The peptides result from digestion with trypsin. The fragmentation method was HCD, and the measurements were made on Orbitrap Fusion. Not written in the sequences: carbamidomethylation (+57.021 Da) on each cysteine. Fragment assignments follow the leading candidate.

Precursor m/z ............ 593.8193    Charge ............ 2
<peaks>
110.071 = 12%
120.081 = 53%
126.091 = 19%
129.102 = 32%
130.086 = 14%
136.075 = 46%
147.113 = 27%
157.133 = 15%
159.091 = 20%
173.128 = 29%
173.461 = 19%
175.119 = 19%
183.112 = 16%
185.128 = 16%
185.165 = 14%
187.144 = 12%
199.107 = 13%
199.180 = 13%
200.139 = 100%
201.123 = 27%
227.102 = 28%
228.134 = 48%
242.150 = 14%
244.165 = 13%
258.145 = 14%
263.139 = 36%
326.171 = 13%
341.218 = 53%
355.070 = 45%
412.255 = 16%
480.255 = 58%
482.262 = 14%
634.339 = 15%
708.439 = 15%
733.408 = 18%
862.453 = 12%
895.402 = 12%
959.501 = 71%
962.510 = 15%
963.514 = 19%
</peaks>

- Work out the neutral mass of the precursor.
  Mass (neutral) 1185.624 Da, computed as (m/z − 1.00728) × 2.

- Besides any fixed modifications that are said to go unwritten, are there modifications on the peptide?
  The answer is no.

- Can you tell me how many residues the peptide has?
  Peptide length = 11 residues.

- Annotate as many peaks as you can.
  - 147.113: y1
- 634.339: y6
- 733.408: y7
- 862.453: y8
- 959.501: y9
- 480.255: y9^2+
- 228.134: b2
- 129.102: y1-18
- 130.086: y1-17
- 200.139: a2
- 326.171: PEV internal

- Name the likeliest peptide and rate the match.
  {"NLPEVISDATK": "99%"}

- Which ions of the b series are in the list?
  b2.